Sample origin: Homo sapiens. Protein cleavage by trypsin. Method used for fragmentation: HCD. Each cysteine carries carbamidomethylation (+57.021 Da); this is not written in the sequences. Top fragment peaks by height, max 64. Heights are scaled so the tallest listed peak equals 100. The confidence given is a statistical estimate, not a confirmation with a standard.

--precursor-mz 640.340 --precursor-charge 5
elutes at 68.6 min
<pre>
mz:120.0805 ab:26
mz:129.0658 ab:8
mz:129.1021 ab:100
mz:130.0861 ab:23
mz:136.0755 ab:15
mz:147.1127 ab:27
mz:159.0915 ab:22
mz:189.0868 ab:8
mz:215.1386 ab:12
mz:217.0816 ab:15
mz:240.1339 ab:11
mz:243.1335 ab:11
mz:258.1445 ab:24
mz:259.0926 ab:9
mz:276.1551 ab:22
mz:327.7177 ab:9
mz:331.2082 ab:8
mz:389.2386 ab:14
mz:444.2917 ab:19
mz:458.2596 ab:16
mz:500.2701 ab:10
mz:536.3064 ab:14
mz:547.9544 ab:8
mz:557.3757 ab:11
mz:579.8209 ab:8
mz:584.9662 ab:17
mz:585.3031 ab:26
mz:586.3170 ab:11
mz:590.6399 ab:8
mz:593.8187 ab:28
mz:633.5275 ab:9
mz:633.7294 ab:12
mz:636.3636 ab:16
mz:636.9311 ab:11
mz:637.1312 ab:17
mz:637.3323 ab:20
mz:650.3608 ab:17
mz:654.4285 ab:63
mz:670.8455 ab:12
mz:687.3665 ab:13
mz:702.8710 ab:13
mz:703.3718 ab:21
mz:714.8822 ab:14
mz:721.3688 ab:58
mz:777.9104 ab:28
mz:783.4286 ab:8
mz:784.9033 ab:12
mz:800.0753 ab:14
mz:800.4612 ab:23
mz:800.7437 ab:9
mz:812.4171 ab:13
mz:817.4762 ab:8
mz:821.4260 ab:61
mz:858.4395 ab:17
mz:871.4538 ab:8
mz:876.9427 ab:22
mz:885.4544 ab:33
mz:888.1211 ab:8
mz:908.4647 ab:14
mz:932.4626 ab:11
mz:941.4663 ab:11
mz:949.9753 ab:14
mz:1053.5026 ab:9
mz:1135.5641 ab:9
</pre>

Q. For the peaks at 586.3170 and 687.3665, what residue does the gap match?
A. The residue mass of threonine (T) is 101.0477, which matches the gap of 101.0495.

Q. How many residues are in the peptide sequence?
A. 26 residues long.

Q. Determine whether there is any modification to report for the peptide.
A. No, nothing to report.

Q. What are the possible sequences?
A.
1. KSEIQTLKEEIEQSLTKRDEFEFLEK | near certain

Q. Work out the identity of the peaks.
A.
- 120.0805: immonium F
- 129.1021: y1-H2O
- 130.0861: y1-NH3
- 147.1127: y1
- 189.0868: SE-CO internal
- 215.1386: TL internal
- 217.0816: SE internal
- 243.1335: EI internal
- 258.1445: y2-H2O
- 259.0926: EE internal
- 276.1551: y2
- 389.2386: y3
- 458.2596: b4
- 500.2701: LKEE internal
- 536.3064: y4
- 547.9544: y13+++
- 585.3031: b10-NH3++
- 586.3170: b5
- 590.6399: y14+++
- 593.8187: b10++
- 636.9311: p-NH3^5
- 637.1312: p-NH3^5 13C
- 637.3323: p-NH3^5 13C2
- 650.3608: b11++
- 670.8455: y10++
- 687.3665: b6
- 714.8822: b12++
- 721.3688: y11++
- 777.9104: y12++
- 783.4286: b7-NH3
- 800.0753: y19+++
- 812.4171: y6
- 821.4260: y13++
- 871.4538: y21+++
- 876.9427: y14-NH3++
- 885.4544: y14++
- 888.1211: b22+++
- 941.4663: y7
- 949.9753: y15++
- 1135.5641: y18++

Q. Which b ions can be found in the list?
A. b4, b5, b6, b10, b11, b12 and b22.